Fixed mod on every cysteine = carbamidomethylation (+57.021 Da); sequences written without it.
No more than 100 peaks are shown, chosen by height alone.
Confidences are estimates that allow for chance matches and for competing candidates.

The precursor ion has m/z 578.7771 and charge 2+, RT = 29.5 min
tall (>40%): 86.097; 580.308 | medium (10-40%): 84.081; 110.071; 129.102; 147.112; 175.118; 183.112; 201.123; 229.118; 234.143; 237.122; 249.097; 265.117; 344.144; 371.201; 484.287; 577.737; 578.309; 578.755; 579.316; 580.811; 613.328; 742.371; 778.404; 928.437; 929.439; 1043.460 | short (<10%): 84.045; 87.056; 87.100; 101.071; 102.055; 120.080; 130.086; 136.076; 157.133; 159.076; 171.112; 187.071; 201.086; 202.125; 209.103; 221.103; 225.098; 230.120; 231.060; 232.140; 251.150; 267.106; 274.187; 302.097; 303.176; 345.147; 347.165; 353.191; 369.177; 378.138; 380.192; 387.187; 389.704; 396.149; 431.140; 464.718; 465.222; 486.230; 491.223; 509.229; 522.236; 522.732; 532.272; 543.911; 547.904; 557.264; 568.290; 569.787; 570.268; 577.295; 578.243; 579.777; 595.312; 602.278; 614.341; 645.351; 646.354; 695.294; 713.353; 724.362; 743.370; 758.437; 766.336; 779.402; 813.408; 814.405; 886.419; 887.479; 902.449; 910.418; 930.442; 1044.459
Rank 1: LDDAEEIHSK (very strong)
Modifications: none
Precursor mass error: -1.0 ppm
Matched intensity: 54%
Bond coverage: 9 of 9
Organism: Homo sapiens
Neutral mass: 1155.540 Da
Order taken from the database: none
Marked peaks:
m/z 86.097: imm(L/I)
m/z 201.123: a2
m/z 229.118: b2
m/z 129.102: y1-H2O
m/z 84.081: imm(K-NH3)
m/z 110.071: imm(H)
m/z 371.201: y3
m/z 928.437: y8
m/z 344.144: b3
m/z 742.371: y6
m/z 613.328: y5
m/z 234.143: y2
m/z 1043.460: y9
m/z 147.112: y1
m/z 484.287: y4
m/z 929.439: y8+i
m/z 813.408: y7
m/z 159.076: internal DA-CO
m/z 187.071: internal DA
m/z 84.045: imm(E-H2O)
m/z 130.086: y1-NH3
m/z 1044.459: y9+i
m/z 464.718: y8²⁺
m/z 814.405: y7+i
m/z 743.370: y6+i
m/z 87.100: imm(L/I)+i
m/z 102.055: imm(E)
m/z 251.150: internal IH
m/z 353.191: y3-H2O
m/z 225.098: internal HS
m/z 570.268: precursor-NH3²⁺
m/z 522.236: y9²⁺
m/z 302.097: internal DDA
m/z 231.060: internal DD
m/z 465.222: y8²⁺+i
m/z 431.140: internal DDAE
m/z 202.125: a2+i
m/z 724.362: y6-H2O
m/z 201.086: internal AE
m/z 930.442: y8+2i
m/z 345.147: b3+i
m/z 380.192: internal EIH
m/z 595.312: y5-H2O
m/z 230.120: b2+i
m/z 910.418: y8-H2O

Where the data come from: The sample was obtained from Homo sapiens. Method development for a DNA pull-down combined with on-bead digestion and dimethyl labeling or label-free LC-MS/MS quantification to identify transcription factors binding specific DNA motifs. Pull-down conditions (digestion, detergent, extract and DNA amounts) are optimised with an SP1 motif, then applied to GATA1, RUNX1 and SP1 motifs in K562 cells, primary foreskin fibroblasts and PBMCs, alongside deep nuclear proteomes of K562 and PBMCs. Experimental condition: strain: K562; treatment: none (nuclear proteome); extract: nuclear extract, FASP digest; method: label-free, UPS2 spike-in. These are HCD spectra.